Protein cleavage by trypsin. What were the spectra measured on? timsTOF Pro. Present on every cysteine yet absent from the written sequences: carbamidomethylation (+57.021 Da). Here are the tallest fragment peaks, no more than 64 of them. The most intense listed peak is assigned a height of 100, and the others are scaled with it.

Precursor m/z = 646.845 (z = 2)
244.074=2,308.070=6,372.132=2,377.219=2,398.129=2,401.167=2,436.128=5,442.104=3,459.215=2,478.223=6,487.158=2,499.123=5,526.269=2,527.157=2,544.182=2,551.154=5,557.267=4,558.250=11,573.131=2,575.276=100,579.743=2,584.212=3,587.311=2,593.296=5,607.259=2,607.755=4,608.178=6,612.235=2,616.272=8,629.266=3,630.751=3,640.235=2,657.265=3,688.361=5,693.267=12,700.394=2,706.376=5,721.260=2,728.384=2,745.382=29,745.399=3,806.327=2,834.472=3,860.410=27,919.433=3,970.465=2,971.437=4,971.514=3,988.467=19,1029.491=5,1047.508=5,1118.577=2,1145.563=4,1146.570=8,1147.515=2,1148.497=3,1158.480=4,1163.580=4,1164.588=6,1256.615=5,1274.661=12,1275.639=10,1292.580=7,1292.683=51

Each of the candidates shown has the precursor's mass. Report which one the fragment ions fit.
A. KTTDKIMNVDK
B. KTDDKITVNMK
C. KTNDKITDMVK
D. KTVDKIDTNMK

Choice C (KTNDKITDMVK). The counts of b and y ions that match are 2 for A, 2 for B, 10 for C and 2 for D.

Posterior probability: 99%
Annotated peaks: 377.22: y3 | 459.22: b4 | 575.28: y5-H2O | 587.31: b5 | 593.30: y5 | 688.36: y6-H2O | 700.39: b6 | 706.38: y6 | 834.47: y7 | 1029.49: b9-H2O | 1047.51: b9 | 1118.58: a10 | 1146.57: b10 | 1164.59: y10 | 1292.68: precursor